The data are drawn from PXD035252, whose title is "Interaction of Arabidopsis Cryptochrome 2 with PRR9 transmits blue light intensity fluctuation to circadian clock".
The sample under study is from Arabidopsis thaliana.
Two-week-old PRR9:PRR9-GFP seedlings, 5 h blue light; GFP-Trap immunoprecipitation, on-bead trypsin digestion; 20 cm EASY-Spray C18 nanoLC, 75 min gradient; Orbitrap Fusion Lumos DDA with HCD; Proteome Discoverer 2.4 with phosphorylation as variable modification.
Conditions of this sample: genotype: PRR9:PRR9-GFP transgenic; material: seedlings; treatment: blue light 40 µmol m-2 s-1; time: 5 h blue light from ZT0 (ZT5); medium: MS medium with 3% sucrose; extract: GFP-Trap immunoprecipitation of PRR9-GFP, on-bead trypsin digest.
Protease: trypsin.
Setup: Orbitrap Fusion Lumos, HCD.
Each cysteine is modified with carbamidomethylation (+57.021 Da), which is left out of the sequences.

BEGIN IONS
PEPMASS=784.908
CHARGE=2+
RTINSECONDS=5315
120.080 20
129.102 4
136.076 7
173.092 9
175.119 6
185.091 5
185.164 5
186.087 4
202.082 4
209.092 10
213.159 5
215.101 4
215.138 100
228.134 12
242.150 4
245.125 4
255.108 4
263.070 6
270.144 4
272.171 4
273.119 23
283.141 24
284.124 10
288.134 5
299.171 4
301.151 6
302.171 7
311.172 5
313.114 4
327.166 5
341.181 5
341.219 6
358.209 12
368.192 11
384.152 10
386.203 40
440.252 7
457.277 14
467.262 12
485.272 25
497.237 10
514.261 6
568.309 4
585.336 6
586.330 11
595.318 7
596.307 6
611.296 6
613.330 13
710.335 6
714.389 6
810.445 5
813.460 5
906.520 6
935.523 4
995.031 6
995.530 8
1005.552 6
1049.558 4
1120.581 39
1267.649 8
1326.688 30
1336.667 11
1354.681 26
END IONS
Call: FYSGRPIIADFSPV (prob. 80%)
Precursor neutral mass: 1567.801 Da
Peak identities: 120.08 is Imm-F, 136.08 is Imm-Y, 215.14 is y2, 283.14 is a2, 302.17 is y3, 586.33 is y11^2, 611.30 is b5, 1005.55 is b9, 1120.58 is b10, 1267.65 is b11, 1326.69 is a12, 1336.67 is b12-H2O, 1354.68 is b12